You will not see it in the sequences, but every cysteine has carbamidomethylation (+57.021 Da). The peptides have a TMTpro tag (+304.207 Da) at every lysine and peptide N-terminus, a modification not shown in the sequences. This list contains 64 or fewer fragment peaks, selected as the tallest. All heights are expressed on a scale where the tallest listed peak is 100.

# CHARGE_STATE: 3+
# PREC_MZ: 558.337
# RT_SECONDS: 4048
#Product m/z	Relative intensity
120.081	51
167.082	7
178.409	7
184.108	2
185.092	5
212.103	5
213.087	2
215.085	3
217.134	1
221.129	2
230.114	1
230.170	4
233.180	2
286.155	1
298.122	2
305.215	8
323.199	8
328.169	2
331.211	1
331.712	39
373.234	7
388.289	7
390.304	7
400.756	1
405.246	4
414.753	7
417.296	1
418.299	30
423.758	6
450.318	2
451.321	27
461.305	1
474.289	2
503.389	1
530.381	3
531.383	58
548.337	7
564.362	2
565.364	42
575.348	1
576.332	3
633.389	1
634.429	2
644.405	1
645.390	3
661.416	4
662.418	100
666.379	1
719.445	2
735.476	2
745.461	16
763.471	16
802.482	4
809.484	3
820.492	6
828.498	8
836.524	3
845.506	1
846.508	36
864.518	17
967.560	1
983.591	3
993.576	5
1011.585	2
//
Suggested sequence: ILMTTFPNK
Estimated confidence: 99%
Matched intensity: 82%; Backbone bonds with an ion: 8 of 8; Termini: one end was not made by the enzyme; Order taken from the database: none
Ion assignments:
* 451.321 = y1
* 565.364 = y2
* 331.712 = y3(2+)
* 809.484 = y4
* 405.246 = y4(2+)
* 418.299 = b1
* 531.383 = b2
* 662.418 = b3
* 763.471 = b4
* 864.518 = b5
* 1011.585 = b6
* 548.337 = y2-17
* 644.405 = y3-18
* 645.390 = y3-17
* 323.199 = y3-17(2+)
* 745.461 = b4-18
* 846.508 = b5-18
* 993.576 = b6-18
* 390.304 = a1
* 503.389 = a2
* 634.429 = a3
* 735.476 = a4
* 836.524 = a5
* 983.591 = a6
* 184.108 = int PN-28
* 212.103 = int PN
* 120.081 = F immonium
* 305.215 = cleaved tag

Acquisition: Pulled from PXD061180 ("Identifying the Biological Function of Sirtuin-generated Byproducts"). Sample source (organism): Homo sapiens. Recorded for this sample: strain: HCT116; material: cell lysate; extract: soluble fraction after 48-58 °C heat gradient; multiplexed treatments: water control, O-acetyl-ADP-ribose, ADP-ribose, nicotinamide, NAD, AMP (1 mM each). The enzyme used for digestion was trypsin. How were the spectra acquired? On Orbitrap Fusion Lumos, using HCD.